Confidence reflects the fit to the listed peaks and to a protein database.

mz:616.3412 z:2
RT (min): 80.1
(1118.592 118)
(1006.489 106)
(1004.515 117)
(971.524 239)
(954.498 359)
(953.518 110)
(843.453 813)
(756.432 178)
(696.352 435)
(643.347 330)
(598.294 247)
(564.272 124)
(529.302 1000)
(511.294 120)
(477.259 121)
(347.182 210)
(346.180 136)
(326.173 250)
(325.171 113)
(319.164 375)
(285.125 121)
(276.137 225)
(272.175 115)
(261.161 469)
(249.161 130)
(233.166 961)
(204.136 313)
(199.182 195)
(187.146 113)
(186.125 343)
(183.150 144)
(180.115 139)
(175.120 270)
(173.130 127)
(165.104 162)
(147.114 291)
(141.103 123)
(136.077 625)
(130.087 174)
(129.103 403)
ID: IFQSLNPIDGK - 0.99
Monoisotopic mass: 1230.6608 Da; Error: +5.7 ppm; Cleavages seen: 8 of 10; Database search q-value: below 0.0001; Neutral mass: 1230.668 Da; Residues whose order the peaks leave open: Q3-S4, P7-I8
Peaks accounted for:
147.114,y1+
204.136,y2+
319.164,y3+
529.302,y5+
643.347,y6+
756.432,y7+
971.524,y9+
1118.592,y10+
261.161,b2+
129.103,y1-H2O+
130.087,y1-NH3+
186.125,y2-H2O+
511.294,y5-H2O+
953.518,y9-H2O+
954.498,y9-NH3+
477.259,y9-H2O++
233.166,a2+
276.137,FQ internal
326.173,PID internal

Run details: Taxonomy: Bombyx mori. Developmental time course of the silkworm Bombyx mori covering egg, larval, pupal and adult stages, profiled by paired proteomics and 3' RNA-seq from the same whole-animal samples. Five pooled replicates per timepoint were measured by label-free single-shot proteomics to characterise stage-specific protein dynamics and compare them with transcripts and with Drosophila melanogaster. The sample: material: whole animal; time: egg, freshly laid (white); stage: egg. Cleavage enzyme: trypsin. For these measurements the instrument was Orbitrap Exploris 480 and fragmentation was done by HCD.